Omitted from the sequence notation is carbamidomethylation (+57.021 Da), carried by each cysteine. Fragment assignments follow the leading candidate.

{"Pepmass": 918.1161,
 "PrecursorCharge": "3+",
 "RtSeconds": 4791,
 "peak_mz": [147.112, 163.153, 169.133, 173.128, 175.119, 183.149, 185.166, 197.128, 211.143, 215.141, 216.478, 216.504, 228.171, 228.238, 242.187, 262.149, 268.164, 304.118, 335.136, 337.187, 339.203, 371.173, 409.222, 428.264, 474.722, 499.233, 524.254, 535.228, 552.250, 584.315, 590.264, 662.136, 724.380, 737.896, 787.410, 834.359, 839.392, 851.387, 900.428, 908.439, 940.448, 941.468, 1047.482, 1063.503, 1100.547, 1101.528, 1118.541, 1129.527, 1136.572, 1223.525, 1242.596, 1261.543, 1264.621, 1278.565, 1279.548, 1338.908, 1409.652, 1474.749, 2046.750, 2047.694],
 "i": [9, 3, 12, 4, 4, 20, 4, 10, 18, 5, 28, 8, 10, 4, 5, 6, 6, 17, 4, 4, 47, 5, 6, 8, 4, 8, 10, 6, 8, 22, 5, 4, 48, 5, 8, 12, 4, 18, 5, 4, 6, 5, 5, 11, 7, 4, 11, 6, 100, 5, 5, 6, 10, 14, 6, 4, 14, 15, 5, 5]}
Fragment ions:
  175.119 y1
  262.149 y2
  409.222 y3
  724.380 y6
  839.392 y7
  940.448 y8
  1136.572 y10
  1264.621 y11
  1474.749 y13
  737.896 y13++
  552.250 b6
  851.387 b9
  474.722 b10++
  524.254 b11++
  1118.541 b12
  1278.565 b13
  1063.503 b21++
  535.228 b6-NH3
  834.359 b9-NH3
  1100.547 b12-H2O
  1101.528 b12-NH3
  1261.543 b13-NH3
  169.133 PV-CO internal
  183.149 PL-CO internal
  197.128 PV internal
  211.143 PL internal
  268.164 APV internal
  339.203 PLQ internal
  371.173 CPL internal
  499.233 CPLQ internal
Candidate sequences:
1. QAGSHAPMAPVACPLQPVTDPFAFSR (99%)
Mods: only the fixed ones | Precursor mass error: +0.1 ppm | Backbone bonds with an ion: 15 of 25 | From protein: Protein transport protein sec16 (SEC16A, F1N6K7) | Species: Bos taurus | Measured neutral mass: 2751.326 Da | Order not fixed by the main ion series: Q1-A6, P7-A9, P14-L15, P17-V18, F22-A23

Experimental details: The material is from Bos taurus. Sample details: material: anterior pituitary; time: 21 weeks of age. Protease for the digest: trypsin. The fragmentation method was HCD, and the measurements were made on Q Exactive HF.